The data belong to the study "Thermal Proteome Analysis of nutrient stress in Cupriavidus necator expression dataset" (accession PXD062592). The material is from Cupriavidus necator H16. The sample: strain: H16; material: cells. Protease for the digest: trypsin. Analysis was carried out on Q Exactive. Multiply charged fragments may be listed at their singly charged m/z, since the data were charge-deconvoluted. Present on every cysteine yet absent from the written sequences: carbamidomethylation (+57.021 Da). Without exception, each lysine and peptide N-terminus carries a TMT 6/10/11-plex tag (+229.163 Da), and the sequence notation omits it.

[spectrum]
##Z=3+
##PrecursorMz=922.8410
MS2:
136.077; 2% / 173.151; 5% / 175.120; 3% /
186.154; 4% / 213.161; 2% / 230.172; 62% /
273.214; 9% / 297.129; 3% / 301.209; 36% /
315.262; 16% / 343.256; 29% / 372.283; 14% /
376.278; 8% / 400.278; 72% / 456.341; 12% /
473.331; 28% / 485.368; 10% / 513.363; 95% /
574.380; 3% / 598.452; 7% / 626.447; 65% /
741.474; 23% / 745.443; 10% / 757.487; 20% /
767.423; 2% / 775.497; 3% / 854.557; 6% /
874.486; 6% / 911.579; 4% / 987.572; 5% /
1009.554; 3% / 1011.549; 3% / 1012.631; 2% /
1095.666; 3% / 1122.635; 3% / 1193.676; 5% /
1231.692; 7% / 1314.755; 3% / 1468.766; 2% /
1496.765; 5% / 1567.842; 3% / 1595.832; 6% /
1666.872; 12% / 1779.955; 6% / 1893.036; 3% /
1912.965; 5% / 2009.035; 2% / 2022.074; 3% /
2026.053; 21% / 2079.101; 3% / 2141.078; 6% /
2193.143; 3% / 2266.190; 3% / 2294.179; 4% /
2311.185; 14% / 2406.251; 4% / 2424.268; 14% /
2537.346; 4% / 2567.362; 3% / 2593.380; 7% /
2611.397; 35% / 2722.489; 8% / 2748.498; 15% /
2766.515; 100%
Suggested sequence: unknown